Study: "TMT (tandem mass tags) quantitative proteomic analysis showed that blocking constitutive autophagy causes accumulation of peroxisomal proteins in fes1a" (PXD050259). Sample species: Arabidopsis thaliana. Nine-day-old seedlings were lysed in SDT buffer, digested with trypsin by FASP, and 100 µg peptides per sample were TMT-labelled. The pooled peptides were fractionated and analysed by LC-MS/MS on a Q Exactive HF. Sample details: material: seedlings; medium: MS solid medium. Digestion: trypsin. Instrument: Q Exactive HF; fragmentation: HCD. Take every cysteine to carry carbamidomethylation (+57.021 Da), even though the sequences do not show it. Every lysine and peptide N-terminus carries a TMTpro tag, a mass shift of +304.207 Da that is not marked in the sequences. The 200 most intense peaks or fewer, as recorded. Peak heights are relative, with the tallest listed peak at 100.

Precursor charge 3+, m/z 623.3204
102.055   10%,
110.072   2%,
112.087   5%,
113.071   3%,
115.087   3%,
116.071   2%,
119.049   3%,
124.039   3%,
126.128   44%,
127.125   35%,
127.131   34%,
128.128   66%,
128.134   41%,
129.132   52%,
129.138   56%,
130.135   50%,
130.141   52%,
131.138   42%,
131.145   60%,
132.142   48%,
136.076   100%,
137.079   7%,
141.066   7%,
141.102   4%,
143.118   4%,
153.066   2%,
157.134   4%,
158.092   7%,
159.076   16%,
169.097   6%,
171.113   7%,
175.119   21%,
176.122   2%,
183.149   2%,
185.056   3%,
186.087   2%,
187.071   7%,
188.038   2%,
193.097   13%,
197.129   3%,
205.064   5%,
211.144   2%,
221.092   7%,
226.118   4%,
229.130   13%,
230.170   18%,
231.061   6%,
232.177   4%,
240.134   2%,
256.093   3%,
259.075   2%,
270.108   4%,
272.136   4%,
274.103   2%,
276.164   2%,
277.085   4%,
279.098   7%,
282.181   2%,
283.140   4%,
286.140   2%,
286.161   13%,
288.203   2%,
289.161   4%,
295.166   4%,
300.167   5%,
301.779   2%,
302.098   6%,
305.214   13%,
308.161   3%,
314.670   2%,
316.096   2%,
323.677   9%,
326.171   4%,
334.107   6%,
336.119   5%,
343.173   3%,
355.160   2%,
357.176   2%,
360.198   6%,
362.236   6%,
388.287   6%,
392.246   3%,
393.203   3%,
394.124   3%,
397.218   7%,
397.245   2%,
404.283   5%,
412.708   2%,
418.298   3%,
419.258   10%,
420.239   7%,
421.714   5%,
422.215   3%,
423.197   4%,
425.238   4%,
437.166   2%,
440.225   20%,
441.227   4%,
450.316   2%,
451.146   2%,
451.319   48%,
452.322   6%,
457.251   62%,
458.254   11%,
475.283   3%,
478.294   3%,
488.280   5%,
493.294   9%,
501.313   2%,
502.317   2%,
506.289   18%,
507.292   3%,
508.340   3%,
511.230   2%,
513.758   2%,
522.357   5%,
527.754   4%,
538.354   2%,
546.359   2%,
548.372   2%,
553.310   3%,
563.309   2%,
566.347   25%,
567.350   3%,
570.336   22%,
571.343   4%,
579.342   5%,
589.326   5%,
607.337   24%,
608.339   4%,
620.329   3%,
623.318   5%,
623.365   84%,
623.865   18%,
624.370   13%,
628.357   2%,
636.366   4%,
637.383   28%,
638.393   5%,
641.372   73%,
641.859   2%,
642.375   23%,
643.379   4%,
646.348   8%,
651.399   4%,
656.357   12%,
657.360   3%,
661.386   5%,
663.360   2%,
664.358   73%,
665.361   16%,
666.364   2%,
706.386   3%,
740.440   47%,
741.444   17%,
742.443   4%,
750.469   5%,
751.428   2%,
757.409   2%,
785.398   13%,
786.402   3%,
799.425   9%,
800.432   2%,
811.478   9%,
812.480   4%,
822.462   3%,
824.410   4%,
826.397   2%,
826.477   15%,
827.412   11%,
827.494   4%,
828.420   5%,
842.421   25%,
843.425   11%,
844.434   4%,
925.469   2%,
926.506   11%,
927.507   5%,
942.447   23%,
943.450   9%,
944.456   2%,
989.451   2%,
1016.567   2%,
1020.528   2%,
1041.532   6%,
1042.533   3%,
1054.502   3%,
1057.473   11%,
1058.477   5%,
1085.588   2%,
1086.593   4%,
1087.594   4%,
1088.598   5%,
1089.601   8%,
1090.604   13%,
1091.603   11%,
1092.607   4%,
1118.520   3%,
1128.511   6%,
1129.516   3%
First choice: STYEGM[Oxidation]ELADK
Probability: 0.90
Chemical formula: C68[13C]14H132N14[15N]4O28S; Calculated mass: 1866.9530 Da; Mass error: -7.3 ppm; Explained intensity: 43%; Cleavages seen: 10 of 10; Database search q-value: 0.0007; Neutral mass: 1866.939 Da; Residues whose order the peaks leave open: none
Peaks accounted for: 102.055 imm. E | 126.128 tag reporter | 127.125 tag reporter | 127.131 tag reporter | 128.128 tag reporter | 128.134 tag reporter | 129.132 tag reporter | 129.138 tag reporter | 130.135 tag reporter | 130.141 tag reporter | 131.138 tag reporter | 131.145 tag reporter | 132.142 tag reporter | 136.076 imm. Y | 137.079 imm. Y iso1 | 305.214 whole tag | 316.096 int. EGM[Oxidation]-18 | 334.107 int. EGM[Oxidation] | 392.246 b1 | 451.319 y1 | 452.322 y1 iso1 | 475.283 b2-18 | 493.294 b2 | 566.347 y2 | 567.350 y2 iso1 | 628.357 a3 | 637.383 y3 | 656.357 b3 | 657.360 b3 iso1 | 750.469 y4 | 757.409 a4 | 785.398 b4 | 786.402 b4 iso1 | 824.410 b5-18 | 842.421 b5 | 843.425 b5 iso1 | 844.434 b5 iso2 | 989.451 b6 | 1054.502 b7-64